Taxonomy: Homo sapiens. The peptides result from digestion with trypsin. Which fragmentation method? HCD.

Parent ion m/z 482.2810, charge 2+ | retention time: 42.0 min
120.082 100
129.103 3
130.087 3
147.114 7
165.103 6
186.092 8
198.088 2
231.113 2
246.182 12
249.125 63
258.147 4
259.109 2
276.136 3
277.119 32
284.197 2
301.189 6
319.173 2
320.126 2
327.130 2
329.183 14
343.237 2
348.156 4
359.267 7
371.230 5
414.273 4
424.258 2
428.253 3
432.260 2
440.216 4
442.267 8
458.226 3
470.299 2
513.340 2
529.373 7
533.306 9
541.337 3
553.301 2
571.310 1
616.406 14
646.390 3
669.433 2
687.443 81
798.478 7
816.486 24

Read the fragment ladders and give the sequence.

The 2+ precursor ion, m/z 482.2810, has neutral mass 962.547 Da.

From a start of water plus a proton (19.018), the y ions read from the C-terminal end:
y1 147.114: +128.096 = K
y2 246.182: +99.068 = V
y3 359.267: +113.085 = L/I
y5 529.373: +170.106 = perhaps A + V, or G + L/I (order unknown)
y6 616.406: +87.033 = S
y7 687.443: +71.037 = A
y8 816.486: +129.043 = maybe E
Step from the final y ion to the whole peptide (MH+): 147.07 = F

b ladder as read from the N-terminus, with a proton (1.007) as the base:
b2 277.119: +276.112 = perhaps E + F (order unknown)
b3 348.156: +71.037 = A

What the steps support is F[129.043]AS[170.106]LVK; they leave the rest open. Mass does not tell L from I, so L stands for either.

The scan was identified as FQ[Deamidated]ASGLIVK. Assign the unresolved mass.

Gap 129.043 -> Q[Deamidated] (129.043)
Gap 170.106 -> GL (170.106)
Calculated mass 962.544 Da; observed 962.547 Da.

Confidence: confident
Fragment matches: y1 (147.114), y2 (246.182), y3 (359.267), y5 (529.373), y6 (616.406), y7 (687.443), y8 (816.486), b2 (277.119), b3 (348.156), y1-H2O (129.103), y1-NH3 (130.087), y7-H2O (669.433), y8-H2O (798.478), b2-H2O (259.109), a2 (249.125), internal-SGL (258.147), internal-GLI (284.197), internal-ASGL (329.183), internal-SGLI (371.230), imm(F) (120.082)